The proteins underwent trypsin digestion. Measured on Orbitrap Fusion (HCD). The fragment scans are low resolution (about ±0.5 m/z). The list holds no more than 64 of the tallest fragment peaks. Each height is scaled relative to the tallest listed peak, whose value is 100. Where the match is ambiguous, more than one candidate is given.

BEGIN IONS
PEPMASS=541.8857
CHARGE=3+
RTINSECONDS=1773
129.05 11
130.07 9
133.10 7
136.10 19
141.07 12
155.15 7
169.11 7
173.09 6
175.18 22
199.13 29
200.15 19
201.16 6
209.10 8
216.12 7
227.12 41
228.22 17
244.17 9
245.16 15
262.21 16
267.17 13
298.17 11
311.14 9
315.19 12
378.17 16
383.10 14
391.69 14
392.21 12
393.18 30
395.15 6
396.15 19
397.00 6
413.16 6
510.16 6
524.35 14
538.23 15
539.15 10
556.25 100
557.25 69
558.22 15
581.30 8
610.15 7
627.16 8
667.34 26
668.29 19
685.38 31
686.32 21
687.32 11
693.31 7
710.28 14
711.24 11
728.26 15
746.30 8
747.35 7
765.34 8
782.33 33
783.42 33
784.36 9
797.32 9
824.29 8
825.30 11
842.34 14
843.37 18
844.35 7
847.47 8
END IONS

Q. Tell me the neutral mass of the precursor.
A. Subtract 1.00728 from the m/z and multiply the result by 3: 1622.635 Da.

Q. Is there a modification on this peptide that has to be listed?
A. Affirmative: carbamidomethylation on C4.

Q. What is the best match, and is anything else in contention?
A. EEHC(cam)ATNPEYMSR, confident

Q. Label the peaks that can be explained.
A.
m/z 175.18: y1 +R
m/z 262.21: y2 +S
m/z 393.18: y3 +M
m/z 556.25: y4 +Y
m/z 685.38: y5 +E
m/z 782.33: y6 +P
m/z 391.69: y6^2
m/z 396.15: b3 +EEH
m/z 627.16: b5 +C(cam)A
m/z 728.26: b6 +T
m/z 842.34: b7 +N
m/z 244.17: y2-18
m/z 245.16: y2-17
m/z 765.34: y6-17
m/z 378.17: b3-18
m/z 710.28: b6-18
m/z 824.29: b7-18
m/z 538.23: y4-18 or b4-18
m/z 136.10: imm Y
m/z 397.00: b3 isotope

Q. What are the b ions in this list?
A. b3, b5, b6 and b7.

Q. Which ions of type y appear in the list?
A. y1, y2, y3, y4, y5 and y6.

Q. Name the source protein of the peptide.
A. ShKT domain-containing protein (AB1Y20_010898, A0AB34IT45), residues 27 to 39.

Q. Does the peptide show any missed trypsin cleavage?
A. Missed sites: 0.